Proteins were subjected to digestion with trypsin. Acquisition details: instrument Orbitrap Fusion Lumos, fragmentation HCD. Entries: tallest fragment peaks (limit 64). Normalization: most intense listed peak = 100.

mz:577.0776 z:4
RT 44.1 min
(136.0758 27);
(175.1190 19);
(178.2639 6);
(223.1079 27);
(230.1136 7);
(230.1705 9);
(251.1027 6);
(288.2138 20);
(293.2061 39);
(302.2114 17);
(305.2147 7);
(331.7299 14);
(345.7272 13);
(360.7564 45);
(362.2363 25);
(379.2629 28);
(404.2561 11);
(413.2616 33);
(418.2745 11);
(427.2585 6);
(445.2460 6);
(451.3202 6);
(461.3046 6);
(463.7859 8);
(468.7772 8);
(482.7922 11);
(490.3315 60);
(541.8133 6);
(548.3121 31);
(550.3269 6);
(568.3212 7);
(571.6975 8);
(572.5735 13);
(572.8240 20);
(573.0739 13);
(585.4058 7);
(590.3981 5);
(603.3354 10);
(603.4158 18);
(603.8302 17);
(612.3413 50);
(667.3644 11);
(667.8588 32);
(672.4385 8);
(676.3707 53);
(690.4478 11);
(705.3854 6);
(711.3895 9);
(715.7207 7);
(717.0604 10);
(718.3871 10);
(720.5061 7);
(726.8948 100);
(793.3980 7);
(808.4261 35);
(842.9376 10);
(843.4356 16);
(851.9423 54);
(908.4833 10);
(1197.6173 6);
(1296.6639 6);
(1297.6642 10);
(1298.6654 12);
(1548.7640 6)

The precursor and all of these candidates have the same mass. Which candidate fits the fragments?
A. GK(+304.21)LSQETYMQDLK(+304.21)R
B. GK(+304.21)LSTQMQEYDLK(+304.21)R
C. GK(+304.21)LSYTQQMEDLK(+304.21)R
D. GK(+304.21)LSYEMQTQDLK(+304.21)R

Best fit: C
Matches (b and y ions) = 13 for A, 13 for B, 20 for C and 15 for D.

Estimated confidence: firm, 99%
Assigned peaks:
726.8948 → y9++
490.3315 → b2
851.9423 → y11++
676.3707 → y8++
612.3413 → y7++
360.7564 → y3++
293.2061 → b3-H2O++
808.4261 → y10++
667.8588 → y8-NH3++
548.3121 → y6++
136.0758 → Y immonium
223.1079 → int SY-CO
572.8240 → parent-NH3++++
175.1190 → y1
603.4158 → b3
302.2114 → b3++
603.8302 → y7-NH3++
843.4356 → y11-NH3++
573.0739 → parent-NH3++++ iso1
345.7272 → b4++
572.5735 → parent-H2O++++
482.7922 → y5++
418.2745 → y4++
667.3644 → y8-H2O++
690.4478 → b4
842.9376 → y11-H2O++
603.3354 → y7-H2O++
908.4833 → y12++
718.3871 → y9-NH3++
468.7772 → b6-H2O++
672.4385 → b4-H2O
585.4058 → b3-H2O
305.2147 → intact tag
230.1136 → int TQ
793.3980 → b11++
720.5061 → y3
251.1027 → int SY
541.8133 → b7++
427.2585 → b5++
590.3981 → y2-NH3